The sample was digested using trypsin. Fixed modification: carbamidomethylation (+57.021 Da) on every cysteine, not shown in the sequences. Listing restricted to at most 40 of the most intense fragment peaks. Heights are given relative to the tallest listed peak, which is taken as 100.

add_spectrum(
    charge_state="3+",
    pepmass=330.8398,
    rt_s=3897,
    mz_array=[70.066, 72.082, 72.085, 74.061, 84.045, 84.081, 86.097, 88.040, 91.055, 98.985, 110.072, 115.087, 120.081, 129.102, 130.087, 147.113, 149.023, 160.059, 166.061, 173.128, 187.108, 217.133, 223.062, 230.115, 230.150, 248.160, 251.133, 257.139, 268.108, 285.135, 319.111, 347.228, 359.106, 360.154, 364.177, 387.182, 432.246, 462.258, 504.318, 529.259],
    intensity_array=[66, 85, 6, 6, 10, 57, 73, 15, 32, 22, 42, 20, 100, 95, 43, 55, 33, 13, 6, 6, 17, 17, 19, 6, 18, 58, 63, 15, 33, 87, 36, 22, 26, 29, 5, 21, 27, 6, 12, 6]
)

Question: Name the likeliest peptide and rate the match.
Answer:
1) FHPFDVTK: confident, 99%

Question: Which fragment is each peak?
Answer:
  147.11 y1
  74.06 y1^2+
  248.16 y2
  347.23 y3
  462.26 y4
  285.14 b2
  529.26 b4
  129.10 y1-H2O
  130.09 y1-NH3
  230.15 y2-H2O
  364.18 b3-H2O
  257.14 a2
  360.15 internal-PFD
  70.07 immonium P
  72.08 immonium V
  84.08 immonium K-NH3
  88.04 immonium D
  110.07 immonium H
  120.08 immonium F

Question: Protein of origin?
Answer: Catalase (katA, P77872, Helicobacter pylori), residues 275 to 282.